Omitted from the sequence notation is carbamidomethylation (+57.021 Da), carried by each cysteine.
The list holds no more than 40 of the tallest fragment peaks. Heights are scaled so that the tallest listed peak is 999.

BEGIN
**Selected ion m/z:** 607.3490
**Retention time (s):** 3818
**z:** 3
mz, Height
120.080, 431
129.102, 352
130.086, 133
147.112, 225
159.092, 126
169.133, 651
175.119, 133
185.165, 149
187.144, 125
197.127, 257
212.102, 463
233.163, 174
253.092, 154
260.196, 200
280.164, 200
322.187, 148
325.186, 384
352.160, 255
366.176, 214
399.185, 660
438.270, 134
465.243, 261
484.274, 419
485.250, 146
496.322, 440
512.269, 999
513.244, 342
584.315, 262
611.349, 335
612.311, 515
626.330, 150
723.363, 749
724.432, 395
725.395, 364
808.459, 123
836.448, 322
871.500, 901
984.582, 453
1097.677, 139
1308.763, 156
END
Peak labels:
147.112: y_1 +K
260.196: y_2 +L
496.322: y_4 +HV
611.349: y_5 +D
724.432: y_6 +L
871.500: y_7 +F
984.582: y_8 +L
1097.677: y_9 +L
1308.763: y_11 +PN
197.127: b_2 +PV
399.185: b_4 +SD
512.269: b_5 +L
723.363: b_7 +PN
836.448: b_8 +L
129.102: y_1-H2O
130.086: y_1-NH3
169.133: a_2
484.274: a_5
212.102: internal PN
253.092: internal DH
325.186: internal LPN
352.160: internal DHV
366.176: internal LDH
438.270: internal LPNL
465.243: internal LDHV
513.244: internal FLDH
120.080: imm. F
Top hit: PVSDLPNLLFLDHVLK (prob. 0.99)
PTMs: none
Elemental formula: C86H138N20O23
Calculated monoisotopic mass: 1819.0244 Da
Intensity explained: 80%
Backbone bonds with an ion: 11 of 15
Species: Homo sapiens
Neutral mass: 1819.025 Da
Order taken from the database: P1-V2, S3-D4, P6-N7, H13-V14

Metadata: The sample originates from Homo sapiens. Sample details: clinical group: histologically normal; time: fetal; material: heart; extract: basic reversed-phase peptide fractionation; method: basic reversed-phase fractionation, LTQ Orbitrap Elite; fraction: 17. Fragmentation technique: HCD.